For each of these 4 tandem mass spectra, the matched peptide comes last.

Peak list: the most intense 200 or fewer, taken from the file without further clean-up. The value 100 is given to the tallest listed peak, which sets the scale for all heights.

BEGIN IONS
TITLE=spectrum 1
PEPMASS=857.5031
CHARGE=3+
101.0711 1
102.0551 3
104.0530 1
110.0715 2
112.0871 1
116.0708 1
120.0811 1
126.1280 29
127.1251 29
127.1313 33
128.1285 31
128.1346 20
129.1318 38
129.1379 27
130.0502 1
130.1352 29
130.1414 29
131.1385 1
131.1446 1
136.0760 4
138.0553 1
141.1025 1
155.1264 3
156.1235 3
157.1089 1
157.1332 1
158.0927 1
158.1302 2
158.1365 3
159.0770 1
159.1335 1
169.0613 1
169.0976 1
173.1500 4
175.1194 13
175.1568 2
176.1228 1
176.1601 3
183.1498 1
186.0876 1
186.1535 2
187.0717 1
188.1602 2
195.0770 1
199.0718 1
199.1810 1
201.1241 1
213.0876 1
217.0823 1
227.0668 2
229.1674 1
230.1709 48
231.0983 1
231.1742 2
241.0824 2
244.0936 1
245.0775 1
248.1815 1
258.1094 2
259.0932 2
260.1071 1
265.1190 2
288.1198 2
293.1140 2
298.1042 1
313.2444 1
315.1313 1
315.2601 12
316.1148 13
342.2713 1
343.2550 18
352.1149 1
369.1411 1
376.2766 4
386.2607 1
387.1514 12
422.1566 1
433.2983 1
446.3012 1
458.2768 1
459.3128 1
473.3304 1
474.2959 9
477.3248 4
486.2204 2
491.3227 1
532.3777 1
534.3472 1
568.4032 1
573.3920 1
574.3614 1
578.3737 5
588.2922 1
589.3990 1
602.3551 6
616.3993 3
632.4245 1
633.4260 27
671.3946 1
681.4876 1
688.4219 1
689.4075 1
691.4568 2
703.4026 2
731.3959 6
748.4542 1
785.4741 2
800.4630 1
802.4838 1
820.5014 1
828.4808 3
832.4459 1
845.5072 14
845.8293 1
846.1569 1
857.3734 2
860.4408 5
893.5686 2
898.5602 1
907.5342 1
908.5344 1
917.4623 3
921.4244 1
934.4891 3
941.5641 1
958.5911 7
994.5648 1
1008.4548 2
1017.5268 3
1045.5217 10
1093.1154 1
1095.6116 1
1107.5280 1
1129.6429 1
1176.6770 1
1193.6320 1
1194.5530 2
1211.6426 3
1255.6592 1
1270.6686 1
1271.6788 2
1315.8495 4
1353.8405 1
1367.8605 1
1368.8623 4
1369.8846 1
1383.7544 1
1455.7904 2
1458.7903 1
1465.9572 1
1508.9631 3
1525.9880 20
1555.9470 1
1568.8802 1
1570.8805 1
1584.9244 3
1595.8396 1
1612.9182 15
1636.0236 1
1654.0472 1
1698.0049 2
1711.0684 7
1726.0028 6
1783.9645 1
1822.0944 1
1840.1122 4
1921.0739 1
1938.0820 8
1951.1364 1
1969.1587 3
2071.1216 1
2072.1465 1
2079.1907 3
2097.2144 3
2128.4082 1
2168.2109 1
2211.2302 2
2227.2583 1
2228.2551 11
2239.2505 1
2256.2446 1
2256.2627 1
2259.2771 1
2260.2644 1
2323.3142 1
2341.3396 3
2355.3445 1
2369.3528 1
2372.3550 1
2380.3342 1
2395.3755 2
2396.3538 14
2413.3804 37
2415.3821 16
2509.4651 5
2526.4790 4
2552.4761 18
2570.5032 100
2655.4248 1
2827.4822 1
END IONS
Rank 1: (+229.16)-IMQEEGQPLK(+229.16)LPDTK(+229.16)R
Confidence: 99%
Competing matches: none
Monoisotopic mass: 2569.4870 Da
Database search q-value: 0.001
Peak assignments:
  2570.5032 precursor
  230.1709 tag ion
  129.1318 reporter
  127.1313 reporter
  128.1285 reporter
  126.1280 reporter
  130.1352 reporter
  127.1251 reporter
  130.1414 reporter
  129.1379 reporter
  633.4260 y3
  128.1346 reporter
  1525.9880 y9
  343.2550 b1
  1612.9182 b10
  845.5072 y5
  316.1148 internal EEG
  175.1194 y1
  315.2601 a1
  387.1514 internal QEE
  2228.2551 y15
  1045.5217 b7
  474.2959 b2
  1938.0820 b13
  958.5911 y6
  1711.0684 y11
  731.3959 b4
  602.3551 b3
  1726.0028 b11
  860.4408 b5
  1315.8495 y7
  1840.1122 y12
  828.4808 y5-NH3
  1017.5268 a7
  917.4623 b6
  102.0551 immonium E
  1508.9631 y9-NH3
  2097.2144 y14
  616.3993 y3-NH3
  1969.1587 y13
  2079.1907 y14-H2O
  1584.9244 a10
  231.1742 tag ion M+1
  893.5686 internal PLK(+229.16)LPD
  2211.2302 y15-NH3
  1698.0049 a11
  703.4026 a4
  1255.6592 b9
  112.0871 immonium R-NH3
  568.4032 internal PLK(+229.16)
  101.0711 immonium Q
  832.4459 a5
  574.3614 a3
  131.1385 reporter
  446.3012 a2
  941.5641 y6-NH3
  158.0927 y1-NH3
  1636.0236 y10-H2O
  298.1042 internal EEG-H2O
  131.1446 reporter
  681.4876 internal PLK(+229.16)L
  1822.0944 y12-H2O
  532.3777 y2
  369.1411 internal QEE-H2O
  1654.0472 y10
  1951.1364 y13-H2O
  104.0530 immonium M
  671.3946 internal PDTK(+229.16)
  748.4542 y4
  315.1313 internal EGQ
  157.1089 y1-H2O
  176.1228 y1 M+1

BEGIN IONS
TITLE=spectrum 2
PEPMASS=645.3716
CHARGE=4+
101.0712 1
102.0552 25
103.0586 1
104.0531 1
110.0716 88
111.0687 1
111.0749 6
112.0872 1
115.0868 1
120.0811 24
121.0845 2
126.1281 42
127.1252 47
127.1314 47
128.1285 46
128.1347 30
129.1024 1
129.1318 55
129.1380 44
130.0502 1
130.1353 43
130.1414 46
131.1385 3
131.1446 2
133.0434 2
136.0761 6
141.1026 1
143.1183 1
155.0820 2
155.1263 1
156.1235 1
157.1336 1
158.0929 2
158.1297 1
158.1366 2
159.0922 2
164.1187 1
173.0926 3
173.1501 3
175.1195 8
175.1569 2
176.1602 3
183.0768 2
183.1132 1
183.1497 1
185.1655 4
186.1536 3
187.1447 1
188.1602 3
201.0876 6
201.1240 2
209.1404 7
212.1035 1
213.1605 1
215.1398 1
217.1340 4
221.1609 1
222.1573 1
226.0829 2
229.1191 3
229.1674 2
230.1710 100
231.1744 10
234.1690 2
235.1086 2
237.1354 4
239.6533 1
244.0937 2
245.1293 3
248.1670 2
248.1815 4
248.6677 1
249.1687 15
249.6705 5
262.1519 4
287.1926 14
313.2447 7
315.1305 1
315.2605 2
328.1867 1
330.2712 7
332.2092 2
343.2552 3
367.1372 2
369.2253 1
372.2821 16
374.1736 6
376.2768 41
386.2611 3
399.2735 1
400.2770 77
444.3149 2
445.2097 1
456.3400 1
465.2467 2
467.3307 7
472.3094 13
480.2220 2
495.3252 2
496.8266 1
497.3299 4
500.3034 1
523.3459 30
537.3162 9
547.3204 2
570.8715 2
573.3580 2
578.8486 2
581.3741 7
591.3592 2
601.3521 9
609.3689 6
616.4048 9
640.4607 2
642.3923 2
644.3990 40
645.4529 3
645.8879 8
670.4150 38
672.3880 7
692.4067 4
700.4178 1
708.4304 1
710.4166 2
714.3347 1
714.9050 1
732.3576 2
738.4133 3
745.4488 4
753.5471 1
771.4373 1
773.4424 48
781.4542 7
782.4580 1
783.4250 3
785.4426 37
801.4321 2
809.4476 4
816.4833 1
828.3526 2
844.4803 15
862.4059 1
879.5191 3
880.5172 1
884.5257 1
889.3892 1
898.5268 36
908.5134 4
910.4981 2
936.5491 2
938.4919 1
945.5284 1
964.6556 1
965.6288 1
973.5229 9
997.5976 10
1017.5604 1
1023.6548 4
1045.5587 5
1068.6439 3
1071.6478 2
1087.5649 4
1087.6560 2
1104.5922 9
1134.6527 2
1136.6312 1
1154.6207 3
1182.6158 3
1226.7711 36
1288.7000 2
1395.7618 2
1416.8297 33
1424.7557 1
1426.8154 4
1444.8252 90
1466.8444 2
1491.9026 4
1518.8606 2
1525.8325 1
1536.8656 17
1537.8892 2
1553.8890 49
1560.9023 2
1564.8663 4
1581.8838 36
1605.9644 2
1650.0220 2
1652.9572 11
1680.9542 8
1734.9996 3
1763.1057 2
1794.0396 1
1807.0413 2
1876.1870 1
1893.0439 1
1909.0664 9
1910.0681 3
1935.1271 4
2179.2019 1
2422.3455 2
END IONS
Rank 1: (+229.16)-GLPFEAENK(+229.16)HVIDFFK(+229.16)
Confidence: 99%
Competing matches: none
Monoisotopic mass: 2577.4564 Da
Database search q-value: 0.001
Peak assignments:
  230.1710 tag ion
  1444.8252 b9
  110.0716 immonium H
  400.2770 b2
  129.1318 reporter
  1553.8890 a10
  773.4424 b5
  127.1314 reporter
  127.1252 reporter
  128.1285 reporter
  130.1414 reporter
  129.1380 reporter
  130.1353 reporter
  126.1281 reporter
  376.2768 y1
  670.4150 y3
  785.4426 y4
  898.5268 y5
  1581.8838 b10
  1416.8297 a9
  128.1347 reporter
  523.3459 y2
  102.0552 immonium E
  120.0811 immonium F
  372.2821 a2
  844.4803 b6
  287.1926 b1
  472.3094 internal NK(+229.16)
  1652.9572 a11
  231.1744 tag ion M+1
  997.5976 y6
  973.5229 b7
  1909.0664 b13
  601.3521 internal ENK(+229.16)
  1680.9542 b11
  672.3880 internal AENK(+229.16)
  209.1404 internal HV-CO
  467.3307 internal K(+229.16)H-CO
  374.1736 internal PFE
  609.3689 internal NK(+229.16)H
  111.0749 immonium H M+1
  201.0876 internal EA
  745.4488 a5
  185.1655 internal VI-CO
  1564.8663 b10-NH3
  1087.5649 b8
  237.1354 internal HV
  1426.8154 b9-H2O
  1491.9026 y8
  217.1340 internal PF-CO
  497.3299 b3
  738.4133 internal ENK(+229.16)H
  229.1191 internal ID
  173.0926 internal EA-CO
  245.1293 internal PF
  1910.0681 b13 M+1
  131.1385 reporter
  1734.9996 y10
  201.1240 internal ID-CO
  226.0829 internal EN-H2O
  1134.6527 y7
  1605.9644 y9
  444.3149 internal NK(+229.16)-CO
  121.0845 immonium F M+1
  131.1446 reporter
  465.2467 internal HVID
  244.0937 internal EN
  495.3252 internal K(+229.16)H
  183.0768 internal EA-H2O
  328.1867 internal VID
  816.4833 a6
  945.5284 a7
  315.1305 internal AEN
  2179.2019 y14
  1794.0396 b12
  213.1605 internal VI
  445.2097 internal PFEA
  103.0586 immonium E M+1

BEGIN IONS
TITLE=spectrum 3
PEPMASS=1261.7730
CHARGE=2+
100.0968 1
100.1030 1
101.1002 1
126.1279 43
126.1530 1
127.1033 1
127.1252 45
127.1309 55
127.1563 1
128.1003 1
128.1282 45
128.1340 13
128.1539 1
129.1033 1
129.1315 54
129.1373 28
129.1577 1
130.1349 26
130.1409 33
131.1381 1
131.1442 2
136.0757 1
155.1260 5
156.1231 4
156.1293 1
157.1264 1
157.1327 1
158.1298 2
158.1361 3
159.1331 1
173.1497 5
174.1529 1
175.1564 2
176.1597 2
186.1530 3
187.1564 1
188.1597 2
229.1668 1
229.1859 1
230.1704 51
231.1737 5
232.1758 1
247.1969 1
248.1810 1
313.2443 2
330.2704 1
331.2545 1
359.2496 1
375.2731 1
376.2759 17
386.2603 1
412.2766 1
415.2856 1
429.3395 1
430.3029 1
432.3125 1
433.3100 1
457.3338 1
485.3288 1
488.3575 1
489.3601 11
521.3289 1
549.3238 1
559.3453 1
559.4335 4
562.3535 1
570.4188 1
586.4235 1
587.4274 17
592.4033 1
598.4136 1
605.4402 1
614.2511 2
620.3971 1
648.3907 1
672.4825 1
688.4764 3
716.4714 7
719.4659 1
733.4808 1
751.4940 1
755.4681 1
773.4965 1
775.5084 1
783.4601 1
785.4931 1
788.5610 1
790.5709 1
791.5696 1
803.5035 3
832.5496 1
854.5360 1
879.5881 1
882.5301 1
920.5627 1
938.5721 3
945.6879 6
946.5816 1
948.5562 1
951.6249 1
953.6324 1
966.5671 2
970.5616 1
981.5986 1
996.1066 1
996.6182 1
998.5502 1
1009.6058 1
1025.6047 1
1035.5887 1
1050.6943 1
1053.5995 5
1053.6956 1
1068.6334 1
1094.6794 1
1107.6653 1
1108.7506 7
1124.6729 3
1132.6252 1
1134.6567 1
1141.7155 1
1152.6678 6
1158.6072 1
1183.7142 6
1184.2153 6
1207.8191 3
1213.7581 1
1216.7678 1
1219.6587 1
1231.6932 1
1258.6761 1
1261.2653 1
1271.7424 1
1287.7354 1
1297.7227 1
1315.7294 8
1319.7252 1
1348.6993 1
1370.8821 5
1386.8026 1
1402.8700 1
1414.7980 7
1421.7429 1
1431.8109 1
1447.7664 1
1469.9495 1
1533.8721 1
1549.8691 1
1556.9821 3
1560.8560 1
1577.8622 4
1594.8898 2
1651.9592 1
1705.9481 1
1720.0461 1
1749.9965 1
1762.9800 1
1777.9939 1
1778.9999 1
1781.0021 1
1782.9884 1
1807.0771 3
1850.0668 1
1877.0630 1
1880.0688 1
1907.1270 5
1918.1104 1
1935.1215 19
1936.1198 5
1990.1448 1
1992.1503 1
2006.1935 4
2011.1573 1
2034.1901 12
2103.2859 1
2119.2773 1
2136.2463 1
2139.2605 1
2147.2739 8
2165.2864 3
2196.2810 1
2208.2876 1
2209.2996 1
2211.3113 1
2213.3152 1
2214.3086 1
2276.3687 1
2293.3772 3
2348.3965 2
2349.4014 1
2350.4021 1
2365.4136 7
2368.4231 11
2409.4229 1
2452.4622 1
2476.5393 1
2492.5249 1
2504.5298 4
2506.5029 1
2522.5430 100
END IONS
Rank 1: (+229.16)-K(+229.16)ESYSVYVYK(+229.16)VLK(+229.16)
Confidence: 99%
Competing matches: none
Monoisotopic mass: 2521.5331 Da
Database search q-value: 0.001
Peak assignments:
  2522.5430 precursor
  127.1309 reporter
  129.1315 reporter
  230.1704 tag ion
  128.1282 reporter
  127.1252 reporter
  126.1279 reporter
  130.1409 reporter
  129.1373 reporter
  130.1349 reporter
  1935.1215 b10
  376.2759 y1
  587.4274 b1
  128.1340 reporter
  2034.1901 b11
  489.3601 y2
  2147.2739 b12
  1315.7294 b7
  1108.7506 y5
  1414.7980 b8
  716.4714 b2
  1152.6678 b6
  945.6879 y4
  1907.1270 a10
  1053.5995 b5
  231.1737 tag ion M+1
  1370.8821 y7
  1936.1198 b10 M+1
  1577.8622 b9
  2006.1935 a11
  559.4335 a1
  1207.8191 y6
  938.5721 a4
  688.4764 a2
  803.5035 b3
  1556.9821 y9
  1807.0771 y11
  1124.6729 a6
  966.5671 b4
  131.1442 reporter
  1025.6047 a5
  131.1381 reporter
  1287.7354 a7
  1469.9495 y8
  775.5084 a3
  2119.2773 a12
  1720.0461 y10
  1134.6567 b6-H2O
  620.3971 internal VYK(+229.16)
  1035.5887 b5-H2O
  1386.8026 a8
  733.4808 internal YK(+229.16)VL
  359.2496 y1-NH3
  1549.8691 a9
  1918.1104 b10-NH3
  785.4931 b3-H2O
  783.4601 internal YVYK(+229.16)
  570.4188 y3-H2O
  948.5562 b4-H2O
  719.4659 internal VYK(+229.16)V
  136.0757 immonium Y
  232.1758 tag ion M+2
  1297.7227 b7-H2O

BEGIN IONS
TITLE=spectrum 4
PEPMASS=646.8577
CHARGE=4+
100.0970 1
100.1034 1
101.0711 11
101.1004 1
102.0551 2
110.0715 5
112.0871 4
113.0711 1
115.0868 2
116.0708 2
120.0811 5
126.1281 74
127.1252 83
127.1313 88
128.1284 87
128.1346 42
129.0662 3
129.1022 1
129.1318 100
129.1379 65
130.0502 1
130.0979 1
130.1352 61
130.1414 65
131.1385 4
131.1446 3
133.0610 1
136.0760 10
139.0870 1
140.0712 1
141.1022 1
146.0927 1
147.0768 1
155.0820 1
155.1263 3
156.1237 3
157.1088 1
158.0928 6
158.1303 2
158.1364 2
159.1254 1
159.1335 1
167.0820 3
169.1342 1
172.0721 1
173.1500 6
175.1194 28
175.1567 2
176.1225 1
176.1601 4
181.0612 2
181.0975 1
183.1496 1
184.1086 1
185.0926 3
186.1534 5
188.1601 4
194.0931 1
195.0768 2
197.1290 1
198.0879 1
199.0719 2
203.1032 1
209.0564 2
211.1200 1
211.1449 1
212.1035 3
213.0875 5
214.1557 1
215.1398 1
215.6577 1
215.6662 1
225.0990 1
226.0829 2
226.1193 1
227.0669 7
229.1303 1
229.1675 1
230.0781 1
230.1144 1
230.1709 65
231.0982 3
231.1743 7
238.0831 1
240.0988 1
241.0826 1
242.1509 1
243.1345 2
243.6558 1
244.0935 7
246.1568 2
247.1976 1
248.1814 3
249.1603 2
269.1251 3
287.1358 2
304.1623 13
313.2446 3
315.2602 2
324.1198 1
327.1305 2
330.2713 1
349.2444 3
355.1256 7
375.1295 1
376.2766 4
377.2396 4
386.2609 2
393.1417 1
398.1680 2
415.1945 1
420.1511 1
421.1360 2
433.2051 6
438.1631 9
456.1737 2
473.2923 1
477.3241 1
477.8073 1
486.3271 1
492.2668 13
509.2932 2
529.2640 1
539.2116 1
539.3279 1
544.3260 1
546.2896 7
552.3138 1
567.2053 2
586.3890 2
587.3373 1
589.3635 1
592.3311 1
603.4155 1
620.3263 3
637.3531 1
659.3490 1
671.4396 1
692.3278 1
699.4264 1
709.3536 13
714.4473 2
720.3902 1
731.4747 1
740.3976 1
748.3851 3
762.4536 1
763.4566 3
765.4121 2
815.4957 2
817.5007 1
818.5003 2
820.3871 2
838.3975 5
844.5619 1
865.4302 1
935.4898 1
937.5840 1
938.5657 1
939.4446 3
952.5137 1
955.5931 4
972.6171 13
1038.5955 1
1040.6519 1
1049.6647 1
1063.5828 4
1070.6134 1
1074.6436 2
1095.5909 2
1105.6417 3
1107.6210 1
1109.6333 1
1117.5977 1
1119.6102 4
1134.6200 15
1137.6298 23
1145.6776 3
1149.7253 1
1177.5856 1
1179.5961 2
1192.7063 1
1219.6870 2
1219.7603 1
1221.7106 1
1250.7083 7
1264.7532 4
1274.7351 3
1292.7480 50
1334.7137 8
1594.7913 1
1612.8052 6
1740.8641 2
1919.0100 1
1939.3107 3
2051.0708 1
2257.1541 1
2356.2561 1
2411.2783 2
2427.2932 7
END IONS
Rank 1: (+229.16)-FDQQK(+229.16)NDYDQLQK(+229.16)AR
Confidence: 99%
Competing matches: none
Monoisotopic mass: 2583.4014 Da
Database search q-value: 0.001
Peak assignments:
  129.1318 reporter
  127.1313 reporter
  128.1284 reporter
  127.1252 reporter
  126.1281 reporter
  130.1414 reporter
  129.1379 reporter
  230.1709 tag ion
  130.1352 reporter
  128.1346 reporter
  175.1194 y1
  492.2668 b2
  972.6171 y6
  101.0711 immonium Q
  136.0760 immonium Y
  1334.7137 b7
  231.1743 tag ion M+1
  1250.7083 y8
  1612.8052 b9
  158.0928 y1-NH3
  120.0811 immonium F
  377.2396 b1
  131.1385 reporter
  112.0871 immonium R-NH3
  955.5931 y6-NH3
  620.3263 b3
  131.1446 reporter
  748.3851 b4
  1105.6417 b5
  349.2444 a1
  246.1568 y2
  1095.5909 y14-H2O++
  1740.8641 b10
  586.3890 y3-NH3
  1219.6870 b6
  714.4473 y4-NH3
  157.1088 y1-H2O
  393.1417 internal NDY
  592.3311 a3
  731.4747 y4
  176.1225 y1 M+1
  720.3902 a4
  603.4155 y3
  587.3373 internal K(+229.16)ND
  229.1303 y2-NH3
  844.5619 y5
  1070.6134 y7-NH3
  659.3490 b7-NH3++
  1594.7913 b9-H2O
  740.3976 y10++
  544.3260 y7++

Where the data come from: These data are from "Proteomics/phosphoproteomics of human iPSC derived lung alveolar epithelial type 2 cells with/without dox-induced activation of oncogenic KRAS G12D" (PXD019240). The sample originates from Homo sapiens. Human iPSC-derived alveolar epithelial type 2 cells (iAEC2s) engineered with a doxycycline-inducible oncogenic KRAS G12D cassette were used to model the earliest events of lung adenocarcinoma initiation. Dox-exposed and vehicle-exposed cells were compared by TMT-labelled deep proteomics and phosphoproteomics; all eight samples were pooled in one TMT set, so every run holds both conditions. Enzyme: trypsin. Instrument = Q Exactive HF-X. These are deconvoluted peaks, so an ion of higher charge, the precursor included, can appear at its 1+ m/z.